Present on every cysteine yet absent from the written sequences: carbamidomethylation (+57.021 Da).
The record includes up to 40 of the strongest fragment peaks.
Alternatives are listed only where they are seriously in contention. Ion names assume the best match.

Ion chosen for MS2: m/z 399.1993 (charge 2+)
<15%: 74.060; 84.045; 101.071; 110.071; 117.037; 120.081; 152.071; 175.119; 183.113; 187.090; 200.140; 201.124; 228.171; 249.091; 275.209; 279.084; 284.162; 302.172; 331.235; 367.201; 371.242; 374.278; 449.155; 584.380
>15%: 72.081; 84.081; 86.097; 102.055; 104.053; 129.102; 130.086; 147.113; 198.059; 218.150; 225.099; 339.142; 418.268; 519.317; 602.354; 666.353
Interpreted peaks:
ion	m/z
y1-H2O	129.102
M immonium	104.053
K-NH3 immonium	84.081
y1	147.113
L/I immonium	86.097
y2	218.150
y5	519.317
y1-NH3	130.086
y6-CH4SO	602.354
y6	666.353
y4	418.268
prec-CH4SO^2	367.201
internal-M[+15.9949]T	249.091
b2	279.084
internal-TSI-H2O	284.162
y3	331.235
T immonium	74.060
internal-TSI	302.172
y2-H2O	200.140
y2-NH3	201.124
b4-H2O	449.155
What it could be:
  MM[+15.9949]TSIAK (0.85)
  M[+15.9949]MTSIAK (0.15)
Too few site-determining ions to place the modification firmly.
Calculated mass: 796.3823 Da; Precursor mass error: +2.2 ppm; Cleavages seen: 6 of 6; Neutral mass: 796.384 Da; Order taken from the database: none

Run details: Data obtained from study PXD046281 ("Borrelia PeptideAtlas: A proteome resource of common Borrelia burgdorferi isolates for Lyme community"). The sample was sourced from Borreliella burgdorferi. Conditions of this sample: run type: fraction series; strain: B31-5A4; extract: total proteome, high pH reversed-phase fractionation; fraction: fraction 3.